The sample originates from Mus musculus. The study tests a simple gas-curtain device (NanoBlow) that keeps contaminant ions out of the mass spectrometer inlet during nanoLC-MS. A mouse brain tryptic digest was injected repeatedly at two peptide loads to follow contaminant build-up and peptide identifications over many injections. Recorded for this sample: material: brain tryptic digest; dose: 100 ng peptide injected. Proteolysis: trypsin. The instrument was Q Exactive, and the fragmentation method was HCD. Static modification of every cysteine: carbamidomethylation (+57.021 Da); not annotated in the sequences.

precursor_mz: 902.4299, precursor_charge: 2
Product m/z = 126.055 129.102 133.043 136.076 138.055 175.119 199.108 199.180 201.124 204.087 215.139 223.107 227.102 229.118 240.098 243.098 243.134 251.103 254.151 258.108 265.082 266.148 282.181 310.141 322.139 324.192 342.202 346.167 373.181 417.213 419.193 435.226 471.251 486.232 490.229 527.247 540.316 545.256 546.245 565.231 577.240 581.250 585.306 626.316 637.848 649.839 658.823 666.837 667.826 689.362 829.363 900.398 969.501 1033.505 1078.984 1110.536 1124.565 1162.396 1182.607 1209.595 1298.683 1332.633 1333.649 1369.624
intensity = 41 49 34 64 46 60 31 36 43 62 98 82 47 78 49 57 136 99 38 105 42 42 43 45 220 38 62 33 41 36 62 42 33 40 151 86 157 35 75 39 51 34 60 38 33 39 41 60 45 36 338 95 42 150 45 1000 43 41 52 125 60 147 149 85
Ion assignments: 175.119: y1 +R; 546.245: y5; 829.363: y8 +PGE; 900.398: y9 +A; 1110.536: y11 +PL; 1209.595: y12 +V; 1369.624: y13 +C; 251.103: b2 +SY; 322.139: b3 +A; 435.226: b4 +L; 417.213: b4-H2O; 577.240: b5-H2O; 223.107: a2; 282.181: PLA internal; 133.043: immonium C(cam); 136.076: immonium Y
Putative peptide: SYALCVPLAPGEGCGPR [0.99]
PTMs: only the fixed ones; Explained intensity: 45%; Backbone bonds with an ion: 9 of 16; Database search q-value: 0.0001; Source protein: UMP-CMP kinase 2, mitochondrial (Cmpk2, Q3U5Q7); Organism: Mus musculus; Residues whose order the peaks leave open: S1-Y2, P7-L8, P10-E12, G13-P16